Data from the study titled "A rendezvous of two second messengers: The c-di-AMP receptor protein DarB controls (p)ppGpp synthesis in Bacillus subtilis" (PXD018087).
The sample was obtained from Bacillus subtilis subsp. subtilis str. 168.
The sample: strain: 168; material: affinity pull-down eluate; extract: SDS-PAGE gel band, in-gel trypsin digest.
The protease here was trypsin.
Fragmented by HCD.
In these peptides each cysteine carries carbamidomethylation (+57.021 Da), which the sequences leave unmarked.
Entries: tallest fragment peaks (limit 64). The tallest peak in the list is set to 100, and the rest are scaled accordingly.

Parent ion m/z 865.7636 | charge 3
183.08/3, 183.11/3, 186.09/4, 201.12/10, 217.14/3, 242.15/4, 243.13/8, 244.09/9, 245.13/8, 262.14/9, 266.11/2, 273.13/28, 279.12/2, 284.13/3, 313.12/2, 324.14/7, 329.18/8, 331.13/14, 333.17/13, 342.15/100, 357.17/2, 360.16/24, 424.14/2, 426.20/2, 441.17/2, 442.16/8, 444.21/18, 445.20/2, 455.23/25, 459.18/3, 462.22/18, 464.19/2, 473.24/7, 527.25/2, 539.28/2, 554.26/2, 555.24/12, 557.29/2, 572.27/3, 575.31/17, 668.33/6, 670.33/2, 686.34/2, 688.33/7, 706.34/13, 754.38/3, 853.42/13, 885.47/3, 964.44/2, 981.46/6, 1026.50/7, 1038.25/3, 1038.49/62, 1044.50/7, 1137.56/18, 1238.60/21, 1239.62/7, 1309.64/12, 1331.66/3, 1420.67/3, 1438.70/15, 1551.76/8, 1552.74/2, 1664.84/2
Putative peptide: (fo)-MISLQSDQLLEATVGQFMIEADK 65%; or MIS(fo)LQSDQLLEATVGQFMIEADK 20%
Positional isomers that this scan does not fully resolve.
Protein: Cyclic di-AMP receptor B (darB, O31698) | Location: 1-23 | Taxon: Bacillus subtilis | Observed mass: 2594.269 Da
Assignments (top candidate): y2+ (262.14), y3+ (333.17), y4+ (462.22), y5+ (575.31), y6+ (706.34), y7+ (853.42), y8+ (981.46), y9+ (1038.49), y10+ (1137.56), y11+ (1238.60), y12+ (1309.64), y13+ (1438.70), y14+ (1551.76), y15+ (1664.84), b2+ (273.13), b3+ (360.16), b4+ (473.24), b6+ (688.33), b9+ (1044.50), y4-H2O+ (444.21), y5-H2O+ (557.29), y8-NH3+ (964.44), y13-H2O+ (1420.67), b3-H2O+ (342.15), b4-H2O+ (455.23), b6-H2O+ (670.33), b9-H2O+ (1026.50), a2+ (245.13), internal-IS-H2O (183.11), internal-GQ (186.09), internal-IS (201.12), internal-LQ (242.15), internal-LE (243.13), internal-DQ (244.09), internal-FM (279.12), internal-QSD-H2O (313.12), internal-SLQ (329.18), internal-QSD (331.13), internal-DQL (357.17), internal-QSDQ (459.18), internal-GQFM (464.19)